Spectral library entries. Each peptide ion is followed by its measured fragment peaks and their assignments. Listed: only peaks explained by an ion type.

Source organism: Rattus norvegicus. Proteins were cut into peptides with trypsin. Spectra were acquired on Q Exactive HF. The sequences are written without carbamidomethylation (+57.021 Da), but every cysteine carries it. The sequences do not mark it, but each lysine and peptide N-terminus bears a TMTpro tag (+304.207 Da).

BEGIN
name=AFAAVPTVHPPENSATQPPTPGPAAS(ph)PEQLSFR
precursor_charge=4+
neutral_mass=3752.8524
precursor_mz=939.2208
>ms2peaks
(110.071 | 11) <imm(H)>
(120.081 | 10) <imm(F)>
(175.118 | 7) <y1>
(195.112 | 7) <internal PP>
(252.134 | 8) <internal PGP>
(296.160 | 30) <internal PPT>
(376.251 | 12) <b1>
(409.219 | 8) <y3>
(594.356 | 19) <b3>
(650.360 | 9) <y5>
(665.393 | 55) <b4>
(764.461 | 90) <b5>
(876.455 | 64) <y7>
(945.478 | 13) <y8-H3PO4>
(1016.515 | 25) <y9-H3PO4>
(1061.630 | 16) <b8>
(1087.551 | 8) <y10-H3PO4>
(1184.605 | 38) <y11-H3PO4>
(1198.688 | 50) <b9>
(1241.623 | 27) <y12-H3PO4>
(1282.581 | 16) <y11>
(1338.679 | 100) <y13-H3PO4>
(1436.654 | 45) <y13>
(1536.779 | 13) <y15-H3PO4>
(1633.831 | 82) <y16-H3PO4>
(1704.902 | 9) <b14-H2O>
(1722.909 | 16) <b14>
(1731.807 | 68) <y16>
(1775.935 | 12) <b15-H2O>
(1793.946 | 22) <b15>
(1876.982 | 41) <b16-H2O>
(1894.996 | 27) <b16>
(1995.058 | 27) <a17>
(2005.041 | 44) <b17-H2O>
(2023.054 | 90) <b17>
(2300.181 | 13) <b20-H2O>
END
How sure: confident, 99%

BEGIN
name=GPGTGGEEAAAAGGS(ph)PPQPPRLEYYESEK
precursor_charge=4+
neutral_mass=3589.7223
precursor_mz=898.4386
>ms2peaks
(136.076 | 5) <imm(Y)>
(187.071 | 5) <internal GE>
(244.093 | 4) <internal GGE>
(259.092 | 5) <internal EE>
(305.214 | 7) <tag ion>
(316.114 | 3) <internal GEE>
(323.169 | 3) <internal PPQ>
(362.235 | 10) <b1>
(451.319 | 16) <y1>
(516.309 | 7) <b3>
(562.351 | 7) <y2-H2O>
(580.362 | 3) <y2>
(617.357 | 17) <b4>
(656.368 | 8) <b5-H2O>
(667.394 | 8) <y3>
(674.378 | 15) <b5>
(731.400 | 32) <b6>
(796.436 | 4) <y4>
(832.443 | 4) <a7>
(842.431 | 11) <b7-H2O>
(860.442 | 47) <b7>
(971.474 | 17) <b8-H2O>
(989.485 | 52) <b8>
(1042.512 | 7) <b9-H2O>
(1060.522 | 49) <b9>
(1131.557 | 25) <b10>
(1202.597 | 6) <b11>
(1273.632 | 5) <b12>
(1456.695 | 6) <b15-H3PO4>
(1714.894 | 48) <y11>
(1842.953 | 4) <y12>
(1940.004 | 19) <y13>
(2019.044 | 7) <y14-H2O>
(2037.059 | 100) <y14>
(2106.078 | 7) <y15-H3PO4>
(2163.101 | 15) <y16-H3PO4>
(2220.125 | 48) <y17-H3PO4>
(2291.161 | 34) <y18-H3PO4>
(2318.096 | 10) <y17>
(2362.198 | 23) <y19-H3PO4>
(2433.237 | 11) <y20-H3PO4>
END
How sure: confident, 99%

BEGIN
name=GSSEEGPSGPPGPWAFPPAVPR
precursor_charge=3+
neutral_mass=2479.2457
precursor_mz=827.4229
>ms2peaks
(120.081 | 16) <imm(F)>
(155.082 | 12) <internal GP>
(159.092 | 5) <imm(W)>
(175.119 | 9) <y1>
(252.134 | 10) <internal GPP>
(255.145 | 5) <y2-NH3>
(256.145 | 7) <internal PW-CO>
(266.150 | 4) <internal PPA>
(272.172 | 25) <y2>
(284.139 | 7) <internal PW>
(305.215 | 8) <tag ion>
(355.176 | 7) <internal PWA>
(365.218 | 9) <internal PPAV>
(371.241 | 5) <y3>
(449.268 | 5) <b2>
(509.248 | 8) <internal PGPWA>
(536.300 | 8) <b3>
(539.331 | 24) <y5>
(606.304 | 6) <internal PPGPWA>
(619.356 | 9) <y6-NH3>
(636.383 | 100) <y6>
(656.318 | 5) <internal PGPWAF>
(665.343 | 23) <b4>
(766.388 | 5) <a5>
(783.452 | 35) <y7>
(794.386 | 39) <b5>
(833.396 | 11) <b6-H2O>
(851.407 | 49) <b6>
(854.489 | 29) <y8>
(1007.498 | 9) <y20-H2O++>
(1035.492 | 22) <b8>
(1040.570 | 10) <y9>
(1064.519 | 6) <a9>
(1074.503 | 29) <b9-H2O>
(1092.514 | 47) <b9>
(1137.622 | 45) <y10>
(1194.643 | 27) <y11>
(1291.697 | 78) <y12>
(1325.632 | 8) <b12-H2O>
(1343.641 | 10) <b12>
(1388.749 | 95) <y13>
(1445.772 | 9) <y14>
(1532.806 | 4) <y15>
(1697.811 | 5) <b15>
END
How sure: confident, 99%